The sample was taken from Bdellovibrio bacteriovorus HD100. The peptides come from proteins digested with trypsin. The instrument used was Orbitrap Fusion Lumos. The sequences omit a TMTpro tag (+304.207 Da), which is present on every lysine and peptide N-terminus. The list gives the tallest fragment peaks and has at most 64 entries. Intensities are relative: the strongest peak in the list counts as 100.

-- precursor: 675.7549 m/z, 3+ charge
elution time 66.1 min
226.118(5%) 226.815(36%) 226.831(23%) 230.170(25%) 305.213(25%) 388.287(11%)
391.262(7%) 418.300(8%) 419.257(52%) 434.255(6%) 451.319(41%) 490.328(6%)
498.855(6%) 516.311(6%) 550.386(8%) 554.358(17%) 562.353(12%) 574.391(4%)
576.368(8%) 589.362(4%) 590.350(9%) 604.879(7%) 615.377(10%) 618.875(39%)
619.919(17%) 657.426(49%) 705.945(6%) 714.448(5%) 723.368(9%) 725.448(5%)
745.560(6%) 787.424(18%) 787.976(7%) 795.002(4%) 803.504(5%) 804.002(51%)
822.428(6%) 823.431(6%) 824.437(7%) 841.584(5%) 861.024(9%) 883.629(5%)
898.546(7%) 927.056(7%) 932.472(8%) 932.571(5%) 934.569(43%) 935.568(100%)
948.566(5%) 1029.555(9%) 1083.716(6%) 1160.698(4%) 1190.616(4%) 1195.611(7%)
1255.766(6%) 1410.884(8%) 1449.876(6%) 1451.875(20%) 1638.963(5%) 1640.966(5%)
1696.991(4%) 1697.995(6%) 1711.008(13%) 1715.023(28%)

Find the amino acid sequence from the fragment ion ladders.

In neutral form, the 3+ precursor at m/z 675.7549 has a mass of 2024.243 Da.

The y series goes from the C-terminus, and its starting value is water plus a proton (19.018):
y1 451.319: +432.301 = K(+304.21)
y2 883.629: +432.310 = K(+304.21)
y 1410.884: +527.255 = unidentified residues
Between the last y ion and the whole peptide (MH+): 614.37 = unidentified residues

b ladder from the N-terminus, baseline proton = 1.007:
b1 419.257: +418.250 = N with the terminal +304.21
b2 516.311: +97.054 = P
b3 615.377: +99.066 = V
b5 787.424: +172.047 = possibly D + G (order not shown)
b7 1029.555: +242.131 = possibly E + L/I (order not shown)
How far from the last b ion to MH+ minus water? 977.68 = unidentified residues

Between the cleavages of b 1029.555 and y 883.629, by the precursor mass: 113.07 = L/I

That gives NPV<172.047><242.131>LKK; these steps do not settle the rest. L is written for L/I.

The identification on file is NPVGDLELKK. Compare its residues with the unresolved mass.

GD weighs 172.048, for the gap of 172.047.
LE weighs 242.127, for the gap of 242.131.
Total: 2024.245 Da calculated, 2024.243 Da from the precursor.

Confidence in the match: 0.99
Fragment matches: 419.257: b_1 | 804.002: y_9 2+ | 451.319: y_1 | 305.213: tag ion | 787.424: b_5 | 619.919: y_5 2+ | 615.377: b_3 | 1029.555: b_7 | 1410.884: y_7 | 787.976: b_9 2+ | 391.262: a_1 | 498.855: y_3 2+ | 516.311: b_2 | 705.945: y_7 2+ | 883.629: y_2 | 795.002: y_9-H2O 2+